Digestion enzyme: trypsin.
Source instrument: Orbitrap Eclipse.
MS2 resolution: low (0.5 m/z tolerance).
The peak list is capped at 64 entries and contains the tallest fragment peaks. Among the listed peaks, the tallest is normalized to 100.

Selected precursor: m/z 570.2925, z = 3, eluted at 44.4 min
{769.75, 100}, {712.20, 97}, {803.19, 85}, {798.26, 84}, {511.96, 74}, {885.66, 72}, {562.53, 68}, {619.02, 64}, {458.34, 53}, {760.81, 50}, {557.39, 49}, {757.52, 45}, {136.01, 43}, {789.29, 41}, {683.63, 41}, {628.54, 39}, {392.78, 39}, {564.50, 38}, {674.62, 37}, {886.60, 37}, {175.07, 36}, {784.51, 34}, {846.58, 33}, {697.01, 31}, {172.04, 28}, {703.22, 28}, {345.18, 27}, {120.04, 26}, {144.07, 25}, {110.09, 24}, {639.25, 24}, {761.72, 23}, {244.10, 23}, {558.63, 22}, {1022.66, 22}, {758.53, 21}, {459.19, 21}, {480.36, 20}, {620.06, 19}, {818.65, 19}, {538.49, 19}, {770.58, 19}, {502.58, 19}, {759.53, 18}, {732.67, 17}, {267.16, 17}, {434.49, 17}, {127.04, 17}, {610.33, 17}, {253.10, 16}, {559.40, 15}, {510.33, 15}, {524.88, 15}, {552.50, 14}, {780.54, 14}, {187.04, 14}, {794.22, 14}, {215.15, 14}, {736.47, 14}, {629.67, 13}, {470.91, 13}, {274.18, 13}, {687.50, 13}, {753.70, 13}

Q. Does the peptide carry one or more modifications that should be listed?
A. No reportable modification.

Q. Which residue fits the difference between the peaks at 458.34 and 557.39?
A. The spacing comes out at 99.05. That corresponds to valine (V), residue mass 99.07.

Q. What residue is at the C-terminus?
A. R, that is, arginine.

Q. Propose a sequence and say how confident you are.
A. NGDGELTHQEAVLAVR
Confidence: almost certain

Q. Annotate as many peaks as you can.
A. 110.09: imm. H | 144.07: a2 or b3++ | 172.04: b2 | 175.07: y1 | 274.18: y2 | 345.18: y3 | 458.34: y4 | 459.19: y4 iso1 | 511.96: y9++ | 557.39: y5 | 562.53: y10++ | 564.50: precursor-H2O+++ | 619.02: y11++ | 628.54: y6 | 629.67: y6 iso1 | 683.63: y12++ | 687.50: b7 | 712.20: y13++ | 757.52: y7 | 758.53: y7 iso1 | 769.75: y14++ | 798.26: y15++ | 885.66: y8 | 886.60: y8 iso1 | 1022.66: y9

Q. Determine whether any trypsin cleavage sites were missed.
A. It has none.

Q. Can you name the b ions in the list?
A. b2 and b7.

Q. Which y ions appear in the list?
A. y1, y2, y3, y4, y5, y6, y7, y8, y9, y10, y11, y12, y13, y14 and y15.

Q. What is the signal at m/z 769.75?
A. The ion observed at m/z 769.75 is y14++. It represents the last 14 residues (DGELTHQEAVLAVR), charge 2+.